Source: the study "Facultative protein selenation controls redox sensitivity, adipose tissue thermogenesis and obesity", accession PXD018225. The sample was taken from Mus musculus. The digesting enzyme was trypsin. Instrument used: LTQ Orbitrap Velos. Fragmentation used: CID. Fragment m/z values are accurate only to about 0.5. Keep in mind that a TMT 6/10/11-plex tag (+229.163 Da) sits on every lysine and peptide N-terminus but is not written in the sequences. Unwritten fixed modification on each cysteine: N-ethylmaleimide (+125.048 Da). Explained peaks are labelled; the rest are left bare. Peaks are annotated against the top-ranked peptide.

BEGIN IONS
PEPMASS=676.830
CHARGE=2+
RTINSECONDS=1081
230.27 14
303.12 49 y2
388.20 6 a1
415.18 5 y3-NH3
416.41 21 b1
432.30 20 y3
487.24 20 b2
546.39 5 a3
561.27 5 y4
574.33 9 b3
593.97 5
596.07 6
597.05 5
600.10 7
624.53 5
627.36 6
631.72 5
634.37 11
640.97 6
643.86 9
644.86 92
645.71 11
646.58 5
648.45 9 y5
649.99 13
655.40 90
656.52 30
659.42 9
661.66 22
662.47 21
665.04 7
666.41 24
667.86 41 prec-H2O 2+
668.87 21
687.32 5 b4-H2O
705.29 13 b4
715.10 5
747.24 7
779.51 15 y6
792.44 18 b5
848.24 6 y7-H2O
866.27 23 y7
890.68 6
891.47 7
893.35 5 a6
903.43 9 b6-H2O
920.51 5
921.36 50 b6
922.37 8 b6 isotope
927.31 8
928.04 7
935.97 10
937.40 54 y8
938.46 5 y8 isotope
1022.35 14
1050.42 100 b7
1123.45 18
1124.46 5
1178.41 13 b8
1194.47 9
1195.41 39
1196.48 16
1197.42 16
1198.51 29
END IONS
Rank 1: WASMSEEQR (99%)
Molecular formula: C54[13C]4H90N15[15N]O19S | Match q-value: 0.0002 | Precursor neutral mass: 1351.645 Da | Order not shown by the fragments: none